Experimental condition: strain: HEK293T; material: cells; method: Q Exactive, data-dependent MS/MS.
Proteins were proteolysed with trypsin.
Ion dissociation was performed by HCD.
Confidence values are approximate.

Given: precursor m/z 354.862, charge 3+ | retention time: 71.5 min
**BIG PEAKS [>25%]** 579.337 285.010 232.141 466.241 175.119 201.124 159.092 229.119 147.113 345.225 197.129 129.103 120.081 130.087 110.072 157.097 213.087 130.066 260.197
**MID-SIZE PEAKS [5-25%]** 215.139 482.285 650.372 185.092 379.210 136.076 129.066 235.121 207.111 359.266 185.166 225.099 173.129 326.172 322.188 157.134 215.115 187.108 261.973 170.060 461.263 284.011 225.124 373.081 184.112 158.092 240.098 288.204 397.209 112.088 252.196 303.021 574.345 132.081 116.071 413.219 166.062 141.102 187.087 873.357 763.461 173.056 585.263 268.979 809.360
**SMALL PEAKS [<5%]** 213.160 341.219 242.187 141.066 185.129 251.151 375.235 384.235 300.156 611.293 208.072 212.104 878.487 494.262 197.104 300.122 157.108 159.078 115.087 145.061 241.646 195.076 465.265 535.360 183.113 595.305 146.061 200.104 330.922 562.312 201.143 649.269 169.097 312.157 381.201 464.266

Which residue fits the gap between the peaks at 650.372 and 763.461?
Gap of 113.089 observed, consistent with residue mass 113.084 for leucine or isoleucine (L/I).

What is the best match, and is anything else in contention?
1. SPDLAPHLGR [99%]

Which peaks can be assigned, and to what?
H immonium (110.072); R-NH3 immonium (112.088); a2 (157.097); y1-H2O (157.108); y1-NH3 (158.092); y1 (175.119); b2 (185.092); y2-NH3 (215.115); y2 (232.141); y4 2+ (241.646); b3 (300.122); internal DLA (300.156); internal PDL (326.172); y3 (345.225); internal PDLA (397.209); y4 (482.285); internal PDLAP (494.262); y5-NH3 (562.312); y5 (579.337); y6 (650.372); y7 (763.461); y8 (878.487)

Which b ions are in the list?
b2 and b3.

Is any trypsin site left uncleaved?
Count: 0.

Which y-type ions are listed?
y1, y2, y3, y4, y5, y6, y7 and y8.

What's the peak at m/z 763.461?
The peak at m/z 763.461 comes from y7, that is, the last 7 residues (LAPHLGR), charge 1+.